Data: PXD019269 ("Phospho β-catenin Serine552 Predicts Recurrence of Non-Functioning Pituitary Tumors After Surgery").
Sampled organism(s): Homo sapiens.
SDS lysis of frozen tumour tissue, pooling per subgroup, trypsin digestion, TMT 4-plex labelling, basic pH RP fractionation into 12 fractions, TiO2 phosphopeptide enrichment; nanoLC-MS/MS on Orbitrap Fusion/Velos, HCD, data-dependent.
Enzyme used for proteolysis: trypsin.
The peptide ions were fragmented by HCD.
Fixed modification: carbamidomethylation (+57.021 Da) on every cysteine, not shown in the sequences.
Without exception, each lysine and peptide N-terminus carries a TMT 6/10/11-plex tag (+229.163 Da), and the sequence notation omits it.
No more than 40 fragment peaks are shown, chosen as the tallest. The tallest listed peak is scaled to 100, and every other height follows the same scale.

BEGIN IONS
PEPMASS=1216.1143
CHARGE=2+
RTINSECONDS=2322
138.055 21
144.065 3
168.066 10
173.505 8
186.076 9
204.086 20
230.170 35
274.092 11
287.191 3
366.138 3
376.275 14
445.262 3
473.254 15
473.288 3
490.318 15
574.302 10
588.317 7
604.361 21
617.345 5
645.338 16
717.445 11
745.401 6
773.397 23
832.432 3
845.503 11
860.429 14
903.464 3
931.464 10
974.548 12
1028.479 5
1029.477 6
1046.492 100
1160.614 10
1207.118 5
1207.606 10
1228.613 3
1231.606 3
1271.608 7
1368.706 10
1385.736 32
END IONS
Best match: GGETAQSADPQWEQLNNK [99%]
Bond coverage: 15 of 17
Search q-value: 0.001
Observed mass: 2430.214 Da
What each peak is:
y1 376.275
y2 490.318
y3 604.361
y4 717.445
y5 845.503
y6 974.548
y7 1160.614
y9 1385.736
b1 287.191
b3 473.254
b4 574.302
b5 645.338
b6 773.397
b7 860.429
b8 931.464
b9 1046.492
b11 1271.608
y2-NH3 473.288
y9-NH3 1368.706
b9-H2O 1028.479
a3 445.262
a5 617.345
a6 745.401
a7 832.432
prec-H2O^2+ 1207.118
prec-NH3^2+ 1207.606
tag ion 230.170
b9-H2O isotope 1029.477